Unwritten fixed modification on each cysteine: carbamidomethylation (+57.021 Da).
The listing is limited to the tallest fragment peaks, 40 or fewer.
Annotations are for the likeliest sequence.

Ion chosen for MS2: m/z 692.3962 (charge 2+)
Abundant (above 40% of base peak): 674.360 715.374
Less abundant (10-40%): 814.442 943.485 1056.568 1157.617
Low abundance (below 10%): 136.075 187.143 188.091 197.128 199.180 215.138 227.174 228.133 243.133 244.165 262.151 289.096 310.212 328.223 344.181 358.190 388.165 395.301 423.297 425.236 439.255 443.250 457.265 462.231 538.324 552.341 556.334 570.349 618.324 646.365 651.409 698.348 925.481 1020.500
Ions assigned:
262.151 → y2
462.231 → y4
618.324 → y6
715.374 → y7
358.190 → y7++
814.442 → y8
943.485 → y9
1056.568 → y10
1157.617 → y11
227.174 → b2
328.223 → b3
570.349 → b5
698.348 → y7-NH3
925.481 → y9-H2O
310.212 → b3-H2O
423.297 → b4-H2O
552.341 → b5-H2O
651.409 → b6-H2O
199.180 → a2
187.143 → internal LT-CO
197.128 → internal VP
215.138 → internal LT
228.133 → internal GVA
243.133 → internal LE
344.181 → internal TLE
439.255 → internal LEVP
443.250 → internal TLEV
457.265 → internal LTLE
Ranking:
- LLTLEVPGVAESR - 99%
PTMs: none; Calculated mass: 1382.7769 Da; Precursor mass error: +0.7 ppm; Bonds covered: 8 of 12; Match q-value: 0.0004; Protein match: Putative helicase MOV-10 (Mov10, P23249); Protein's organism: Mus musculus; Measured neutral mass: 1382.778 Da

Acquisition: Taxon: Mus musculus. Sample details: strain: EGFP-SSC cell line; material: spermatogonial stem cell lysate; treatment: H3K9me2 peptide bait; time: 48 h differentiation co-culture; extract: biotin-streptavidin peptide pull-down, on-bead digest. The proteins were cleaved with trypsin. Instrument: Orbitrap Fusion Lumos. The peak lists were processed by MaxQuant, which moves fragments of known charge to their 1+ m/z.